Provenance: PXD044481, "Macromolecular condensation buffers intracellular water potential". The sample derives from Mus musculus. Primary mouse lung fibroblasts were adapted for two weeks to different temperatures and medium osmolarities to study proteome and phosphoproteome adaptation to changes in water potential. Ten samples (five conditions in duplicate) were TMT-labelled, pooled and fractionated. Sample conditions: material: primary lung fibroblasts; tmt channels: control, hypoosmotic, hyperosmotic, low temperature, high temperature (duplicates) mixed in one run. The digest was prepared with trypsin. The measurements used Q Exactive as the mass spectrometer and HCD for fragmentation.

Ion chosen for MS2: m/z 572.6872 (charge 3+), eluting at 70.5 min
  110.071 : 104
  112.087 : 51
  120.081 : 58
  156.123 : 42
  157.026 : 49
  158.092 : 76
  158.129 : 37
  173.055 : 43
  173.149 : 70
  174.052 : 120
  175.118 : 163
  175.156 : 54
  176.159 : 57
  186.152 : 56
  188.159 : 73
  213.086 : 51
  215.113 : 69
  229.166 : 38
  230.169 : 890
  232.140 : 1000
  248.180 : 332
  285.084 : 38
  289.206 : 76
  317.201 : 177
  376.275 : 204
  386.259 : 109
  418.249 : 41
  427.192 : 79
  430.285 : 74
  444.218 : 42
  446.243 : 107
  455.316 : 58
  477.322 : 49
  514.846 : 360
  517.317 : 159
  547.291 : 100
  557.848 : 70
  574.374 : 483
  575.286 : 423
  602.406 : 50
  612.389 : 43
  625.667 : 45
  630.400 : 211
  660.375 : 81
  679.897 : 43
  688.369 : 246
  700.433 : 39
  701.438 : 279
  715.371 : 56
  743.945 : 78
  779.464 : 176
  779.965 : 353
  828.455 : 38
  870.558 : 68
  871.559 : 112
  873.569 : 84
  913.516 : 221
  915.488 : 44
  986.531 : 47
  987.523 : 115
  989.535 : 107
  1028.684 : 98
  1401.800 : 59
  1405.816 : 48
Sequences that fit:
1. (tmt)-SEEIPK(tmt)PTK(tmt) (confident, 99%)
Chemical formula: C69[13C]12H137N14[15N]3O22
Calculated monoisotopic mass: 1715.0438 Da
Matched intensity: 38%
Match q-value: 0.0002
Residues the ladder does not order: P5-K6
Peak annotations: 376.275: y1 | 477.322: y2 | 574.374: y3 | 1028.684: y5 | 514.846: y5++ | 700.433: y8++ | 317.201: b1 | 446.243: b2 | 575.286: b3 | 688.369: b4 | 289.206: a1 | 418.249: a2 | 547.291: a3 | 660.375: a4 | 230.169: tag ion